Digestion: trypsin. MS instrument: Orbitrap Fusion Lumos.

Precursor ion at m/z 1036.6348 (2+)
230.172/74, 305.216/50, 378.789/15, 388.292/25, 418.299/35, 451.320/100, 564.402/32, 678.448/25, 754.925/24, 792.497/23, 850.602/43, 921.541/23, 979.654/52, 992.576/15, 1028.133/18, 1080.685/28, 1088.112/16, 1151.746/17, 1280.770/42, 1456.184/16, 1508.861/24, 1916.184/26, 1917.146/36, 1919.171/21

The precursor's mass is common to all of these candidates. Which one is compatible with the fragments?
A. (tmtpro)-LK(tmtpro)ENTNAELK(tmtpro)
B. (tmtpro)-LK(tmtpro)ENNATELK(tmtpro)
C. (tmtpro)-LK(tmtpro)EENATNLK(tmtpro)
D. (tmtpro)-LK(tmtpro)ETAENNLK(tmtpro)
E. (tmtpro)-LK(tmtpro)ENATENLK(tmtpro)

Answer D: (tmtpro)-LK(tmtpro)ETAENNLK(tmtpro). Matched b and y ions: 7 for A, 7 for B, 8 for C, 14 for D and 8 for E.

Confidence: confident
Assignments: tag ion = 305.216; b1 = 418.299; y1 = 451.320; y2 = 564.402; y3 = 678.448; b8²⁺ = 754.925; y4 = 792.497; b2 = 850.602; y5 = 921.541; b3 = 979.654; y6 = 992.576; p-NH3²⁺ = 1028.133; b4 = 1080.685; b5 = 1151.746; b6 = 1280.770; b8 = 1508.861